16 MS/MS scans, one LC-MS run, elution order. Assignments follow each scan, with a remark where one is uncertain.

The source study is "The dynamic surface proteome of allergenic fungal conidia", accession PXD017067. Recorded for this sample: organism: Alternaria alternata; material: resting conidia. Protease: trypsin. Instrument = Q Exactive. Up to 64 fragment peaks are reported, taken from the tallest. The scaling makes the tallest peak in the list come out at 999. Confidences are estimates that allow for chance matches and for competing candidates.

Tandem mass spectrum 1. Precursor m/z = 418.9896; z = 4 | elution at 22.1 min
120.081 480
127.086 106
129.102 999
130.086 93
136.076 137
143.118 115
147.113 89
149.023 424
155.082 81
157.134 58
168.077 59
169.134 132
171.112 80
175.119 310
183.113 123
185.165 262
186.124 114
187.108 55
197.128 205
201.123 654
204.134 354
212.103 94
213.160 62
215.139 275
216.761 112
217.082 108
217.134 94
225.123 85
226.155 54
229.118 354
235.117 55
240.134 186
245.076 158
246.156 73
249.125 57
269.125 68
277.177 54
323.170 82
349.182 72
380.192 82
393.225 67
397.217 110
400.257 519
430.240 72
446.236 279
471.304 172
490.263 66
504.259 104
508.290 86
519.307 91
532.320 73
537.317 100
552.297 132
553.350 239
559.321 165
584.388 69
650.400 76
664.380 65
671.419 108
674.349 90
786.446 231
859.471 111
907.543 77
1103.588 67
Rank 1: VELGPNGVEKIHPVGK
Probability correct: 99%
Annotated peaks: 129.102 [y1-H2O] | 130.086 [y1-NH3] | 147.113 [y1] | 186.124 [y2-H2O] | 187.108 [y2-NH3] | 201.123 [a2] | 204.134 [y2] | 229.118 [b2] | 269.125 [int. GPN] | 393.225 [y11^3] | 400.257 [y4] | 508.290 [int. EKIH] | 532.320 [y10^2] | 537.317 [y5] | 650.400 [y6] | 907.543 [y8]

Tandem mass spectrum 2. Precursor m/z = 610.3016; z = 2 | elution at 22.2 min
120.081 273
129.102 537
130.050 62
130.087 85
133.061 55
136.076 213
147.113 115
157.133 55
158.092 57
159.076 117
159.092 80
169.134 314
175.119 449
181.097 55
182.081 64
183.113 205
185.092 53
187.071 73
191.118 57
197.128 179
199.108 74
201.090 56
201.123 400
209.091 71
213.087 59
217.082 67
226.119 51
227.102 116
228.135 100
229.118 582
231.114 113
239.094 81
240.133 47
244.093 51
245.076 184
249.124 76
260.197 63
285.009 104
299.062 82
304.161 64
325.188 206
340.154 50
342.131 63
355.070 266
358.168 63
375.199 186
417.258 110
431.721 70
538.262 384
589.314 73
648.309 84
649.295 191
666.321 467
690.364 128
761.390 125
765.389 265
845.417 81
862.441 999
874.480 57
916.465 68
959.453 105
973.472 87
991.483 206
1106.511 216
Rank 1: IDEPVQYAER
Probability correct: 99%
Annotated peaks: 136.076 [imm(Y)] | 158.092 [y1-NH3] | 169.134 [int. PV-CO] | 175.119 [y1] | 197.128 [int. PV] | 199.108 [int. EP-CO] | 201.123 [a2] | 209.091 [int. EP-H2O] | 217.082 [int. DE-CO] | 227.102 [int. EP] | 228.135 [int. VQ] | 229.118 [b2] | 245.076 [int. DE] | 304.161 [y2] | 325.188 [int. PVQ] | 340.154 [b3-H2O] | 342.131 [int. DEP] | 375.199 [y3] | 431.721 [y7^2] | 538.262 [y4] | 648.309 [y5-H2O] | 649.295 [y5-NH3] | 666.321 [y5] | 765.389 [y6] | 862.441 [y7] | 973.472 [y8-H2O] | 991.483 [y8] | 1106.511 [y9]

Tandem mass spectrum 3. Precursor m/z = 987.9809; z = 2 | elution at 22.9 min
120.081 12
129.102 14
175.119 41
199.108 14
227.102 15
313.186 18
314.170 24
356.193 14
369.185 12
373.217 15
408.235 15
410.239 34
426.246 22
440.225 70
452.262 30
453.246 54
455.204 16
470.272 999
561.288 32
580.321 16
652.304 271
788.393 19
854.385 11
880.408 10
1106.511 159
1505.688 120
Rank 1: LGNDPELDPDRPADPPTR
Probability correct: 90%
Annotated peaks: 175.119 [y1] | 199.108 [int. PT] | 227.102 [int. PE] | 356.193 [y3-NH3] | 369.185 [int. PDR] | 373.217 [y3] | 440.225 [int. DRPA] | 452.262 [y4-H2O] | 453.246 [y4-NH3] | 470.272 [y4] | 561.288 [y10^2] | 652.304 [int. PDRPAD] | 788.393 [y14^2] | 854.385 [b8] | 1505.688 [b14]

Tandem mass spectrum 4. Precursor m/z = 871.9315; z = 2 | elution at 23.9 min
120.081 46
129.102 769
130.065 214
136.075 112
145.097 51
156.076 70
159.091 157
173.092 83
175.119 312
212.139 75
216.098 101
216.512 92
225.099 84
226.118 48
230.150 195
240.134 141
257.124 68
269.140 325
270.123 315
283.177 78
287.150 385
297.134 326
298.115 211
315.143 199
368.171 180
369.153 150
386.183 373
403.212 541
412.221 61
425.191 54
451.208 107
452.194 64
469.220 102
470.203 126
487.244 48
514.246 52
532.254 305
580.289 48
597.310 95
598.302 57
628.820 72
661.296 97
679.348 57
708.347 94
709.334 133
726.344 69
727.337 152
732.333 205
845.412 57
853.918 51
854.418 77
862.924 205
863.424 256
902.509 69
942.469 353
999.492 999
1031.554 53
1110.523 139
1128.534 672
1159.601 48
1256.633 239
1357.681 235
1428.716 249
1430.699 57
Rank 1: QWATKEGPIAEEPMR
Probability correct: 99%
Annotated peaks: 145.097 [int. AT-CO] | 159.091 [imm(W)] | 173.092 [int. AT] | 175.119 [y1] | 212.139 [int. TK-H2O] | 230.150 [int. TK] | 287.150 [a2] | 297.134 [b2-H2O] | 298.115 [b2-NH3] | 315.143 [b2] | 368.171 [b3-H2O] | 369.153 [b3-NH3] | 386.183 [b3] | 403.212 [y3] | 412.221 [int. KEGP] | 469.220 [b4-H2O] | 470.203 [b4-NH3] | 514.246 [y4-H2O] | 532.254 [y4] | 597.310 [b5-H2O] | 598.302 [b5-NH3] | 628.820 [y11^2] | 661.296 [y5] | 679.348 [y12^2] | 727.337 [b6-NH3] | 732.333 [y6] | 845.412 [y7] | 862.924 [parent-H2O^2] | 863.424 [parent-NH3^2] | 942.469 [y8] | 999.492 [y9] | 1110.523 [y10-H2O] | 1128.534 [y10] | 1256.633 [y11] | 1357.681 [y12] | 1428.716 [y13]

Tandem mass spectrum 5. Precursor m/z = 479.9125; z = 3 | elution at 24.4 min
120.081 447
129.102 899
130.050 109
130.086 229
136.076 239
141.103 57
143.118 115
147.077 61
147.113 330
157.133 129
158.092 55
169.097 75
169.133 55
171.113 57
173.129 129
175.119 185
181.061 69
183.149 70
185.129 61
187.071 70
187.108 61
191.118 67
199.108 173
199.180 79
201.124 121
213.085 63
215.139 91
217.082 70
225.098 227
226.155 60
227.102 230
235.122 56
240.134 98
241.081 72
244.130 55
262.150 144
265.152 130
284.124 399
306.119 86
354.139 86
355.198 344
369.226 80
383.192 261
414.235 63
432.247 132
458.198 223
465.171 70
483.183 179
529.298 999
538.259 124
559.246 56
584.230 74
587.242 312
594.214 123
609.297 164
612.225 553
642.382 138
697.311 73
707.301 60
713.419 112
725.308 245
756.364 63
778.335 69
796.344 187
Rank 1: HSEEELAIPEGVK
Probability correct: 99%
Annotated peaks: 129.102 [y1-H2O] | 130.086 [y1-NH3] | 147.113 [y1] | 225.098 [b2] | 265.152 [y5^2] | 284.124 [int. PEG] | 354.139 [b3] | 383.192 [int. PEGV] | 414.235 [y4-H2O] | 432.247 [y4] | 465.171 [b4-H2O] | 483.183 [b4] | 529.298 [y5] | 584.230 [a5] | 594.214 [b5-H2O] | 612.225 [b5] | 642.382 [y6] | 697.311 [a6] | 707.301 [b6-H2O] | 713.419 [y7] | 725.308 [b6] | 778.335 [b7-H2O] | 796.344 [b7]

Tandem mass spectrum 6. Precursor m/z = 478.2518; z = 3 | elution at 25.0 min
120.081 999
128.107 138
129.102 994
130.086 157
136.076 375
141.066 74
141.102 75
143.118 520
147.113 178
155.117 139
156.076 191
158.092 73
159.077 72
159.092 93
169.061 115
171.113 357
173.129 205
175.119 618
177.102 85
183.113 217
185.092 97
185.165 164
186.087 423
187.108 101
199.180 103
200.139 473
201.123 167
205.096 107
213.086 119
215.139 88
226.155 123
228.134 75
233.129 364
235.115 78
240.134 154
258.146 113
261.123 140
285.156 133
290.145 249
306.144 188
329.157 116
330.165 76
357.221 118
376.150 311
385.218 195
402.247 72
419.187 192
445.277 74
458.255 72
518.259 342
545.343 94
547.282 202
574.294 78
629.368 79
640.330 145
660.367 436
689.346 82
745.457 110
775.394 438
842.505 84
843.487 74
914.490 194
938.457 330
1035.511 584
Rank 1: VANLPYDLKEDR
Probability correct: 99%
Annotated peaks: 136.076 [imm(Y)] | 143.118 [a2] | 158.092 [y1-NH3] | 171.113 [b2] | 175.119 [y1] | 285.156 [b3] | 290.145 [y2] | 376.150 [int. PYD] | 419.187 [y3] | 518.259 [y8^2] | 547.282 [y4] | 660.367 [y5] | 775.394 [y6] | 938.457 [y7] | 1035.511 [y8]

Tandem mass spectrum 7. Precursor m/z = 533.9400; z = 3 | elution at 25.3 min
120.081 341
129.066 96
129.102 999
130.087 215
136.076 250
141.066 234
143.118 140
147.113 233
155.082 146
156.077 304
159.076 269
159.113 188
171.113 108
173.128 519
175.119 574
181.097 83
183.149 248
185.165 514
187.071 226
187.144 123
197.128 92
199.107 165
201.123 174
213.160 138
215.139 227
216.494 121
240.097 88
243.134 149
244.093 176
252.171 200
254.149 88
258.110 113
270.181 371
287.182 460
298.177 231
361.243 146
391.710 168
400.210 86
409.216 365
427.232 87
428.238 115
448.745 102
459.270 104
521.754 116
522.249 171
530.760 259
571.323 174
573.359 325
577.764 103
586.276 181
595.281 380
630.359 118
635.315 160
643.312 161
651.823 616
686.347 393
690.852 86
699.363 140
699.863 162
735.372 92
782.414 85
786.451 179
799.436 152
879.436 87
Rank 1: (fo)-IGVLEQDEDKGGRR
Probability correct: 85%
Annotated peaks: 171.113 [a2] | 175.119 [y1] | 181.097 [b2-H2O] | 199.107 [b2] | 270.181 [a3] | 287.182 [y5^2] | 298.177 [b3] | 400.210 [y7-H2O^2] | 409.216 [y7^2] | 428.238 [y4-NH3] | 521.754 [y9-H2O^2] | 522.249 [y9-NH3^2] | 530.760 [y9^2] | 573.359 [y5] | 586.276 [y10-H2O^2] | 595.281 [y10^2] | 643.312 [y11-NH3^2] | 651.823 [y11^2]

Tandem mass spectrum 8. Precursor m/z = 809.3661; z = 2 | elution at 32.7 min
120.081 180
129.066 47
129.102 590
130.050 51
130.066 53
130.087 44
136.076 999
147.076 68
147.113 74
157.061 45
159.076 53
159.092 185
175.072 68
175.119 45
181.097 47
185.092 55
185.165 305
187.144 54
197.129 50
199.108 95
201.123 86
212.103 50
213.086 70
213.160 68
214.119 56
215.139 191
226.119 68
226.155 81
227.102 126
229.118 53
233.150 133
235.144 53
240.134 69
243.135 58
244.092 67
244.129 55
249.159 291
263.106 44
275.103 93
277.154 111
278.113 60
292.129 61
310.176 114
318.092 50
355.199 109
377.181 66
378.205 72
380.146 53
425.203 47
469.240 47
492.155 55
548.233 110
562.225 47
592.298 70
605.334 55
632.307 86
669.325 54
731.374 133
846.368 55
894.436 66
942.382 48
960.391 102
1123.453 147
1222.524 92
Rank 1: SSSDDPEKNYVYLT
Probability correct: 85%
Annotated peaks: 136.076 [imm(Y)] | 147.076 [a2] | 157.061 [b2-H2O] | 175.072 [b2] | 215.139 [y2-H2O] | 233.150 [y2] | 244.092 [b3-H2O] | 318.092 [int. SDD] | 355.199 [int. PEK] | 377.181 [int. NYV] | 378.205 [y3-H2O] | 469.240 [int. PEKN] | 492.155 [b5] | 562.225 [b10^2] | 632.307 [int. PEKNY] | 731.374 [int. PEKNYV] | 942.382 [b9-H2O] | 960.391 [b9] | 1123.453 [b10] | 1222.524 [b11]

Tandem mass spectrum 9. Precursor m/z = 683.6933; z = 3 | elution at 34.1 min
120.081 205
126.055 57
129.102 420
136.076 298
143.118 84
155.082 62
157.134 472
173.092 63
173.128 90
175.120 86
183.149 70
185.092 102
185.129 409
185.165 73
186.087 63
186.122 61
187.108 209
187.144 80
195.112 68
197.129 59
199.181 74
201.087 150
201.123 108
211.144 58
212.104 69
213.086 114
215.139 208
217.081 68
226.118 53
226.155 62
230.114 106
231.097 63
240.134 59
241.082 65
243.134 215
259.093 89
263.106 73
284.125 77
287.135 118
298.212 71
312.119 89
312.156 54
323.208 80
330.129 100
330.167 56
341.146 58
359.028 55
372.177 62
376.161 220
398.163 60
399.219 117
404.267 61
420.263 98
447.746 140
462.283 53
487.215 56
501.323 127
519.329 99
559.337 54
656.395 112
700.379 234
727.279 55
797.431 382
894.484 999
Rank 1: ALIEEAETQGLPPPKVHGY
Probability correct: 90%
Annotated peaks: 136.076 [imm(Y)] | 157.134 [a2] | 173.092 [int. EA-CO] | 183.149 [int. LP-CO] | 185.129 [b2] | 186.087 [int. QG] | 195.112 [int. PP] | 201.087 [int. EA] | 211.144 [int. LP] | 212.104 [int. TQ-H2O] | 213.086 [int. ET-H2O] | 215.139 [int. IE-CO] | 226.155 [int. PK] | 230.114 [int. TQ] | 231.097 [int. ET] | 241.082 [int. EE-H2O] | 243.134 [int. IE] | 259.093 [int. EE] | 287.135 [int. TQG] | 298.212 [b3] | 312.119 [int. EEA-H2O] | 323.208 [int. PPK] | 330.129 [int. EEA] | 372.177 [int. IEE] | 376.161 [y3] | 399.219 [y7^2] | 420.263 [int. PPPK] | 447.746 [y8^2] | 462.283 [int. PKVH] | 519.329 [int. PPPKV] | 559.337 [int. PPKVH] | 700.379 [y6] | 797.431 [y7] | 894.484 [y8]

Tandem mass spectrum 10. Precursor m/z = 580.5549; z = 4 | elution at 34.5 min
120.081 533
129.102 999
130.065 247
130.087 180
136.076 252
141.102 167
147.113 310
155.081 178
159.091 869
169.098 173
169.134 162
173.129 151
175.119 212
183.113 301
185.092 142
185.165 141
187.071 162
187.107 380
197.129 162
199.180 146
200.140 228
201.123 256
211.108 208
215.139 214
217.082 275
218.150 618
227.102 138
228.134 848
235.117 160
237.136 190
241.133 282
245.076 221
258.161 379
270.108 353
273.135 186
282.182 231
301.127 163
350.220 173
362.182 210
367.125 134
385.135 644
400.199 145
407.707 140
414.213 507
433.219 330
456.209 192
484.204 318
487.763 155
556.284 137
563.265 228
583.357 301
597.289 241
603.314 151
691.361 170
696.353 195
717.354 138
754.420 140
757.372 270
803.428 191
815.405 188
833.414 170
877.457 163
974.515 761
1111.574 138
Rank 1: INWVPGDDVIVHPSVKTEDAK
Probability correct: 90%
Annotated peaks: 129.102 [y1-H2O] | 130.087 [y1-NH3] | 147.113 [y1] | 159.091 [imm(W)] | 200.140 [a2] | 201.123 [y2-NH3] | 211.108 [b2-NH3] | 218.150 [y2] | 228.134 [b2] | 270.108 [int. PGD] | 273.135 [y5-H2O^2] | 350.220 [int. IVH] | 385.135 [int. PGDD] | 400.199 [int. NWV] | 414.213 [b3] | 484.204 [int. PGDDV] | 487.763 [y9^2] | 563.265 [y5] | 597.289 [int. PGDDVI] | 691.361 [y6] | 877.457 [y8] | 974.515 [y9] | 1111.574 [y10]

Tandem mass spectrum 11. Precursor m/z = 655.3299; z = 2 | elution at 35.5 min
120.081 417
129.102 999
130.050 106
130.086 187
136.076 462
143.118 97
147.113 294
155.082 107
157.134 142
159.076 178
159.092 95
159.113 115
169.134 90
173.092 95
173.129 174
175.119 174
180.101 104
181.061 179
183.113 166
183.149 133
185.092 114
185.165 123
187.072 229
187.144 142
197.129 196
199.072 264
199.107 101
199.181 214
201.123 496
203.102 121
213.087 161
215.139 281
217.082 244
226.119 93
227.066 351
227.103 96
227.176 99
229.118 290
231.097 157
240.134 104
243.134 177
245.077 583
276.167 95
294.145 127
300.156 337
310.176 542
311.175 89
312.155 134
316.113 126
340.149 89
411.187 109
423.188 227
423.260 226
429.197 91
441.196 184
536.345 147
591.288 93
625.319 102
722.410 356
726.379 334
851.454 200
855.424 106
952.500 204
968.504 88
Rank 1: EDLTEGELLYK
Probability correct: 99%
Annotated peaks: 129.102 [y1-H2O] | 130.086 [y1-NH3] | 136.076 [imm(Y)] | 147.113 [y1] | 217.082 [a2] | 227.066 [b2-H2O] | 245.077 [b2] | 300.156 [int. GEL] | 310.176 [y2] | 316.113 [int. EGE] | 340.149 [b3-H2O] | 423.260 [y3] | 429.197 [int. EGEL] | 441.196 [b4-H2O] | 536.345 [y4] | 722.410 [y6] | 851.454 [y7] | 952.500 [y8]

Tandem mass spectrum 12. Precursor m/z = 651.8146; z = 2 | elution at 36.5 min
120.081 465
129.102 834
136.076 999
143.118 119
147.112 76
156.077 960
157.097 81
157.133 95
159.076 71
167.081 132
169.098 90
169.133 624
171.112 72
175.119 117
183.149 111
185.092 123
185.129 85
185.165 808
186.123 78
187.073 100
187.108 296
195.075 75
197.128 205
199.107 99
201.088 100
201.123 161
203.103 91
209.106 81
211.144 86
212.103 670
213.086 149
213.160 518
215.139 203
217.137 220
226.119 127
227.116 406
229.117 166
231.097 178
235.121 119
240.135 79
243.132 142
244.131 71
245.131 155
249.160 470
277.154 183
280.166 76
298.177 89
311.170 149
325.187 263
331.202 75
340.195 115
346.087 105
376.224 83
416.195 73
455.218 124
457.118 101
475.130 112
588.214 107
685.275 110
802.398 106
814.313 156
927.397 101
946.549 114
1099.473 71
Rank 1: VLYLEDDDIAH
Probability correct: 99%
Annotated peaks: 136.076 [imm(Y)] | 156.077 [y1] | 185.165 [a2] | 213.160 [b2] | 227.116 [y2] | 340.195 [y3] | 346.087 [int. DDD] | 376.224 [b3] | 455.218 [y4] | 475.130 [int. EDDD] | 685.275 [y6] | 814.313 [y7] | 927.397 [y8]

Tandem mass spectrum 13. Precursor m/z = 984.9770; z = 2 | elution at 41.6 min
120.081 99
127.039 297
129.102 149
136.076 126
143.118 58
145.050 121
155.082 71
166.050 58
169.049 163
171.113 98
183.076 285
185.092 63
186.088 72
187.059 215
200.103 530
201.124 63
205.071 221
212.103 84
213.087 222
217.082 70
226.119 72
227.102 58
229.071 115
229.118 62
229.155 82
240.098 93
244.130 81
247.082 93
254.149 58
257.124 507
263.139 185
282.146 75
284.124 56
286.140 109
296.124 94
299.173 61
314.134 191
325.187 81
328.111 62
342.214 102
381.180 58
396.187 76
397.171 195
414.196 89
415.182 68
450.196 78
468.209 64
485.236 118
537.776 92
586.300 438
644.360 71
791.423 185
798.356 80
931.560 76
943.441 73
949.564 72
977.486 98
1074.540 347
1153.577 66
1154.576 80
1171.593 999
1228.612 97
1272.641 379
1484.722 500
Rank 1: AQGLDPDTPPGEFQMRPL
Probability correct: 99%
Annotated peaks: 120.081 [imm(F)] | 143.118 [int. GL-CO] | 155.082 [int. PG] | 171.113 [int. GL] | 183.076 [b2-NH3] | 185.092 [int. DP-CO] | 186.088 [int. QG] | 200.103 [b2] | 201.124 [int. LD-CO] | 213.087 [int. DP] | 217.082 [int. DT] | 229.118 [int. LD] | 229.155 [y2] | 240.098 [b3-NH3] | 257.124 [b3] | 284.124 [int. PGE] | 286.140 [int. GLD] | 296.124 [int. PDT-H2O] | 299.173 [int. QGL] | 314.134 [int. PDT] | 328.111 [int. DPD] | 381.180 [int. PPGE] | 414.196 [int. QGLD] | 468.209 [b5-NH3] | 485.236 [b5] | 537.776 [y9^2] | 586.300 [y10^2] | 644.360 [y5] | 791.423 [y6] | 798.356 [b8] | 977.486 [y8] | 1074.540 [y9] | 1153.577 [y10-H2O] | 1154.576 [y10-NH3] | 1171.593 [y10] | 1272.641 [y11] | 1484.722 [y13]

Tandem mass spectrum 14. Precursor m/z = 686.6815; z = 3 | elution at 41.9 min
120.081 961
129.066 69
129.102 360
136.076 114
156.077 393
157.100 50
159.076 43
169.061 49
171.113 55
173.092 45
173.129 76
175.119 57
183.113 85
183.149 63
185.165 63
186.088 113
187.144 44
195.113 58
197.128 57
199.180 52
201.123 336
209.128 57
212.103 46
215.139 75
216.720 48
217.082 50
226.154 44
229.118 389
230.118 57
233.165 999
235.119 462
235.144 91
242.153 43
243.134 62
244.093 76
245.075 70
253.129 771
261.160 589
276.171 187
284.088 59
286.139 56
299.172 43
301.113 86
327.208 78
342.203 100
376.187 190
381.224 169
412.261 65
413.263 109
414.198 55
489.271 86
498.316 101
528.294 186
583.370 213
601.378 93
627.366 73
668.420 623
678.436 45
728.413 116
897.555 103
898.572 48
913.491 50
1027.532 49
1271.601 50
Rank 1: LFLDLGQDENGQTVFKPH
Probability correct: 98%
Annotated peaks: 120.081 [imm(F)] | 156.077 [y1] | 171.113 [int. LG] | 173.129 [int. TV-CO] | 183.113 [int. TV-H2O] | 186.088 [int. GQ] | 201.123 [int. TV] | 217.082 [int. DE-CO] | 226.154 [int. KP] | 229.118 [int. LD] | 233.165 [a2] | 235.119 [y2-H2O] | 244.093 [int. QD] | 245.075 [int. DE] | 253.129 [y2] | 261.160 [b2] | 276.171 [int. FK] | 286.139 [int. DLG] | 299.172 [int. LGQ] | 301.113 [int. GQD] | 342.203 [int. LDL] | 376.187 [int. FLD] | 381.224 [y3] | 414.198 [int. DLGQ] | 489.271 [b4] | 528.294 [y4] | 627.366 [y5] | 728.413 [y6] | 913.491 [y8] | 1027.532 [y9] | 1271.601 [y11]

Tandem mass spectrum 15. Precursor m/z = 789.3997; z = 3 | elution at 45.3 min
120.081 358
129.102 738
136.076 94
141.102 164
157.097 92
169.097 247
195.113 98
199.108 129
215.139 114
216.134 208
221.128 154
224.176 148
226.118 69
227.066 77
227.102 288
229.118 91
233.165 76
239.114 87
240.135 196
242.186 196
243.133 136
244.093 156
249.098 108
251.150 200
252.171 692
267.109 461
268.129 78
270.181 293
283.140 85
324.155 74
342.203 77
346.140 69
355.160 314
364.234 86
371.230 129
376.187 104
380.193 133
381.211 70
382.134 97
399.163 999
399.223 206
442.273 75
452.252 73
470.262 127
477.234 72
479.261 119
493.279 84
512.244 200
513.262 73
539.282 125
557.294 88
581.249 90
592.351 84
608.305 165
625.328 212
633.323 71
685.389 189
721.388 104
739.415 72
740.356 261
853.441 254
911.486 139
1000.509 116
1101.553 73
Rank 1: (fo)-KLEASKPEPAADTFLDLLHEN
Probability correct: 85%
Annotated peaks: 120.081 [imm(F)] | 129.102 [a1] | 141.102 [int. PA-CO] | 157.097 [b1] | 169.097 [int. PA] | 199.108 [int. PE-CO] | 215.139 [int. LE-CO] | 216.134 [int. SK] | 227.102 [int. PE] | 229.118 [int. LD] | 239.114 [int. HE-CO] | 240.135 [int. PAA] | 242.186 [a2] | 243.133 [int. LE] | 244.093 [y2-H2O] | 249.098 [int. HE-H2O] | 251.150 [int. LH] | 252.171 [b2-H2O] | 267.109 [int. HE] | 270.181 [b2] | 324.155 [int. PEP] | 342.203 [int. LDL] | 355.160 [int. PAAD] | 364.234 [int. LLH] | 371.230 [a3] | 376.187 [int. FLD] | 380.193 [int. LHE] | 381.211 [b3-H2O] | 382.134 [y3-NH3] | 399.163 [y3] | 399.223 [b3] | 452.252 [b4-H2O] | 470.262 [b4] | 477.234 [int. DTFL] | 479.261 [int. DLLH] | 493.279 [int. LLHE] | 512.244 [y4] | 539.282 [b5-H2O] | 557.294 [b5] | 608.305 [y5-NH3] | 625.328 [y5] | 633.323 [b12^2] | 685.389 [b6] | 740.356 [y6] | 853.441 [y7] | 911.486 [b8] | 1000.509 [y8] | 1101.553 [y9]

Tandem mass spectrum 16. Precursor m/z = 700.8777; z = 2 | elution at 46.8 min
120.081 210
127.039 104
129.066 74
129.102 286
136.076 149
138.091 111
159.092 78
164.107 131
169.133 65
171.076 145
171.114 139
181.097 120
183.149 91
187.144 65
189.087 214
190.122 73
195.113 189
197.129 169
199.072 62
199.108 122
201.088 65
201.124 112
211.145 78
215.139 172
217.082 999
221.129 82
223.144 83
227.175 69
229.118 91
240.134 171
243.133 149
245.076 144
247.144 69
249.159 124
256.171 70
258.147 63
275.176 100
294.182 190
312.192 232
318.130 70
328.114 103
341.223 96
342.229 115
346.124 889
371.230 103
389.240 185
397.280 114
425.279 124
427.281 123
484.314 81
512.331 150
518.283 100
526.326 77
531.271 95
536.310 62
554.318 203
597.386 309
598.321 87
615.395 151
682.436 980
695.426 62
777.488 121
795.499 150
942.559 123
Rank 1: TDEIPTLLEKLE
Probability correct: 80%
Annotated peaks: 189.087 [a2] | 199.072 [b2-H2O] | 217.082 [b2] | 243.133 [y2-H2O] | 294.182 [int. IPT-H2O] | 312.192 [int. IPT] | 318.130 [a3] | 328.114 [b3-H2O] | 346.124 [b3] | 371.230 [y3-H2O] | 389.240 [y3] | 425.279 [int. IPTL] | 484.314 [int. LLEK] | 518.283 [y4] | 554.318 [int. PTLLE] | 942.559 [y8]